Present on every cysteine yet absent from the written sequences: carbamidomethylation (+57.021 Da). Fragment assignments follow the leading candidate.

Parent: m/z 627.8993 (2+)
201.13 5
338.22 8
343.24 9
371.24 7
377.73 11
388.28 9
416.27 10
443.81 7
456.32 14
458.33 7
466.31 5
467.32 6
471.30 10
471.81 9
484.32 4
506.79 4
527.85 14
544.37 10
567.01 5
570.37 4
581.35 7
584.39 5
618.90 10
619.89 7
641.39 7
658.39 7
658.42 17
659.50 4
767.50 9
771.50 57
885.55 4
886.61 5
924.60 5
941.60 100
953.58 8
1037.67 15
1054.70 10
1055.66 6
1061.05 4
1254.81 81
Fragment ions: 416.27 y_3 +IQR | 544.37 y_4 +K | 658.42 y_5 +N | 771.50 y_6 +I | 941.60 y_8 +GL | 471.30 y_8^2 | 1054.70 y_9 +I | 527.85 y_9^2 | 584.39 y_10^2 +L | 201.13 b_2 +SL | 371.24 b_4 +IG | 484.32 b_5 +L | 377.73 y_6-17^2 | 1037.67 y_9-17 | 466.31 b_5-18 | 343.24 a_4 | 456.32 a_5 | 618.90 precursor-18^2 | 1254.81 precursor
Best hit: SLIGLINKIQR - 99%
PTMs: none
Error: +1.7 ppm
Explained intensity: 75%
Bonds covered: 8 of 10
From protein: Phragmoplastin DRP1C (DRP1C, Q8LF21)
Organism: Arabidopsis thaliana
Measured neutral mass: 1253.784 Da
Residues whose order the peaks leave open: I9-R11

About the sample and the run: The sample was sourced from Arabidopsis thaliana. The study seeks proteins that interact with the kinase BSK1 in Arabidopsis. The sample: material: seedlings; time: 10 days; extract: anti-GFP immunoprecipitation. The protein sample was treated with trypsin for digestion. Setup: timsTOF Pro, CID.